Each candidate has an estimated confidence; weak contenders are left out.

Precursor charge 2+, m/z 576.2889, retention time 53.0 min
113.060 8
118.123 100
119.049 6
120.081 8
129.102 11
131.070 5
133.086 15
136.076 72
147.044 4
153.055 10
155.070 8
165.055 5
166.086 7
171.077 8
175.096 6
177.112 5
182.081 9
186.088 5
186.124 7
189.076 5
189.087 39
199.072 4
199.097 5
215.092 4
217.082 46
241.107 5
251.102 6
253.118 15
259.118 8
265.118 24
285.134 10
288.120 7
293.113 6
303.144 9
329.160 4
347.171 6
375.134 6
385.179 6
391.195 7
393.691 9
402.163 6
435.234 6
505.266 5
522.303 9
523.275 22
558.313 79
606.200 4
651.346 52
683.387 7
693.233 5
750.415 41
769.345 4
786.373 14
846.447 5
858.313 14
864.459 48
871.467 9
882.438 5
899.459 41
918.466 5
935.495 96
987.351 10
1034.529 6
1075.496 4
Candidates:
#1 SEANVERLYA (prob. 0.99)
Formula: C49H78N14O18; Bonds covered: 7 of 9; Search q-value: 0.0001; From protein: Kelch repeat and BTB domain-containing protein 6 (KBTBD6, Q86V97)
Labelled peaks: 136.08 [imm(Y)], 186.09 [int AN], 189.09 [a2], 199.07 [b2-H2O], 217.08 [b2], 253.12 [y2], 288.12 [b3], 385.18 [b7-NH3++], 393.69 [b7++], 402.16 [b4], 522.30 [y4], 651.35 [y5], 750.42 [y6], 769.35 [b7-NH3], 786.37 [b7], 846.45 [y7-H2O], 864.46 [y7], 871.47 [a8], 882.44 [b8-NH3], 899.46 [b8], 918.47 [y8-NH3], 935.50 [y8]

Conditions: This one is from Homo sapiens. The sample: material: primary tumor tissue (sigmoid colon); clinical group: colon adenocarcinoma; extract: HLA class I peptides (W6/32 immunoprecipitation). A protease was not used on the sample before the peptides were measured. Instrument for these spectra: Orbitrap Ascend.